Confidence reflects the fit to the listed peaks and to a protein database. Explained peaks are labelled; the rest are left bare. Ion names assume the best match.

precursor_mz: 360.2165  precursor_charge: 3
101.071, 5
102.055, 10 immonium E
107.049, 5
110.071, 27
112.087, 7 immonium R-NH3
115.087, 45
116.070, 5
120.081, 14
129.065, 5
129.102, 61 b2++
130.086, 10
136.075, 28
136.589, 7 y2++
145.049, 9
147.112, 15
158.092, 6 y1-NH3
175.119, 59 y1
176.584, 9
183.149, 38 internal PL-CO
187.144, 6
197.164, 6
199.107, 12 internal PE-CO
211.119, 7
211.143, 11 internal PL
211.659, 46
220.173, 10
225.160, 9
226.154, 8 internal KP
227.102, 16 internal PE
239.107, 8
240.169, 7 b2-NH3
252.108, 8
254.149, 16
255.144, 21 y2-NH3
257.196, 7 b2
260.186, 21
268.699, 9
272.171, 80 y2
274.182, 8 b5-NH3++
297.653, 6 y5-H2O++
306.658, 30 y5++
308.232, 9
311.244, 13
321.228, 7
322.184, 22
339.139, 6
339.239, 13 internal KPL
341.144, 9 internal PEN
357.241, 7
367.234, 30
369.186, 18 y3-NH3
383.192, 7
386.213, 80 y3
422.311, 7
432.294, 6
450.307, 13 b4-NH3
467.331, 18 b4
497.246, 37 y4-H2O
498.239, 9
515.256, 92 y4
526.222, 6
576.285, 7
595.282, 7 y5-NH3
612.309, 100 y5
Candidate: KKPLPENPR
Estimated confidence: almost certain, 99%
Formula: C48H83N15O13
Mass error: -1.7 ppm
Intensity explained: 63%
Backbone bonds with an ion: 6 of 8
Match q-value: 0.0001
From protein: Exodeoxyribonuclease 7 large subunit (xseA, Q9KTW4)
Residues: 133-141
Taxon: Vibrio cholerae
Precursor neutral mass: 1077.628 Da
Residues the ladder does not order: P3-L4

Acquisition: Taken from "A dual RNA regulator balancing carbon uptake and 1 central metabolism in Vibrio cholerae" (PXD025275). Taxon: Vibrio cholerae O1 biovar El Tor str. N16961. Experimental condition: material: cell lysate immunoprecipitate; genotype: wild type with SPA-tagged vcdP over-expression plasmid; treatment: anti-FLAG pull-down; medium: LB; time: mid-log phase. The proteins had been digested by trypsin. Fragmentation: HCD; instrument: Q Exactive Plus.